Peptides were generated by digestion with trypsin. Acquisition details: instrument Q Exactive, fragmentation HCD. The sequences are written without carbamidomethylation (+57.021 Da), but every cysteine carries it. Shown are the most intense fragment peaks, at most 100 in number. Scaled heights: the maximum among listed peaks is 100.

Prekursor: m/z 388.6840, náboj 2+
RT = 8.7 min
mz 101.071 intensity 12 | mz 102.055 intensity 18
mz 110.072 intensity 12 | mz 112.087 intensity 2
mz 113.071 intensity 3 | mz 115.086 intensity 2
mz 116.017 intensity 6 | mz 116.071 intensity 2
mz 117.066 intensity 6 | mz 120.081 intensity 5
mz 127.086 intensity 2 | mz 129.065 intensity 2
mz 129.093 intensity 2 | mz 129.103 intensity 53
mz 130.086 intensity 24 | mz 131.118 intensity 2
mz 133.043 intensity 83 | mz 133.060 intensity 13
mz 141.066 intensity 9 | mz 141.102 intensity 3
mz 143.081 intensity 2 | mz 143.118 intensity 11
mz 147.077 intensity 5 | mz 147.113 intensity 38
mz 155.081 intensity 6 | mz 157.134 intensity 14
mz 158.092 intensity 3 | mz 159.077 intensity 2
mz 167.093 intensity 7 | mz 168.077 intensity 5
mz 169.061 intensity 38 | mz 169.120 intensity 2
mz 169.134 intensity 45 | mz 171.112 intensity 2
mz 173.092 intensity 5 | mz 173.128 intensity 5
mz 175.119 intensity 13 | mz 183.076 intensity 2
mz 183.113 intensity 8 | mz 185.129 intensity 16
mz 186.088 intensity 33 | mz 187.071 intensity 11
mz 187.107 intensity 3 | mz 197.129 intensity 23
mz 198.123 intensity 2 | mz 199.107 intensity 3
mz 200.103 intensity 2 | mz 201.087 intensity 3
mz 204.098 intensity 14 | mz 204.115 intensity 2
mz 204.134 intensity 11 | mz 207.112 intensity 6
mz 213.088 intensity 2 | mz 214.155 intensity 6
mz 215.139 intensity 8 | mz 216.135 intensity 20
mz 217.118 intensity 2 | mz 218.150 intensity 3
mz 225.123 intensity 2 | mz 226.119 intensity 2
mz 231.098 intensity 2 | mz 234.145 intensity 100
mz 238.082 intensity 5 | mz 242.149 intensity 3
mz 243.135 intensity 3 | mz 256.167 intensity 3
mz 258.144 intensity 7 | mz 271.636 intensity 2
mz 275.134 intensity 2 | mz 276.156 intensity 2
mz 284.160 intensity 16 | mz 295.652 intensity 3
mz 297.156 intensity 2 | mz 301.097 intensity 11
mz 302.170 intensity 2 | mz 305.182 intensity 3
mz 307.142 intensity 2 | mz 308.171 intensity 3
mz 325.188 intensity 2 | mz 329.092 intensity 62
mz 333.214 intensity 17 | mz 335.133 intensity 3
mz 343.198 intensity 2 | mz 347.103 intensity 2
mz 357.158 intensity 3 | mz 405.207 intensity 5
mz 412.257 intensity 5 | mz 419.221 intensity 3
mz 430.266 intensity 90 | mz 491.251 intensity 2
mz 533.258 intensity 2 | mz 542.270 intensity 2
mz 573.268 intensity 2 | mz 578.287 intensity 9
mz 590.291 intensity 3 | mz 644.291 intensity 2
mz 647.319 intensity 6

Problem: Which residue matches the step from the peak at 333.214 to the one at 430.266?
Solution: The separation is 97.052, consistent with proline (P) at residue mass 97.053.

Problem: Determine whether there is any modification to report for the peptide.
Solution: The answer is no.

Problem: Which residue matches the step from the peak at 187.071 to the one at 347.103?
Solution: Between the peaks lies a gap of 160.032, matching cysteine (C) with carbamidomethylation, for which the residue mass is 160.031.

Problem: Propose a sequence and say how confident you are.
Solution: EGCPVSK (prob. 0.99)

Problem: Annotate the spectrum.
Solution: a1 at 102.055 | y1-H2O at 129.103 | y1-NH3 at 130.086 | imm C(cam) at 133.043 | y1 at 147.113 | a2 at 159.077 | b2-H2O at 169.061 | int(PV-CO) at 169.134 | b2 at 187.071 | int(VS) at 187.107 | int(PV) at 197.129 | y2-H2O at 216.135 | y2-NH3 at 217.118 | y2 at 234.145 | int(PVS) at 284.160 | y5++ at 295.652 | b3-H2O at 329.092 | y3 at 333.214 | b3 at 347.103 | int(CPV) at 357.158 | y4-H2O at 412.257 | y4 at 430.266 | y5-NH3 at 573.268 | y5 at 590.291 | y6 at 647.319

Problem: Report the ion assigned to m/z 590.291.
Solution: m/z 590.291 is y5: the last 5 residues (CPVSK), charge 1+.

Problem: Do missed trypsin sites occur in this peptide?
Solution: None present.

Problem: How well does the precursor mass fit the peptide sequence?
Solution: The theoretical value, m/z 388.6840, yields a relative error of 0.0 ppm.

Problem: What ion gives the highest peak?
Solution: The peak at m/z 234.145 is assigned to y2, which represents the last 2 residues (SK), charge 1+.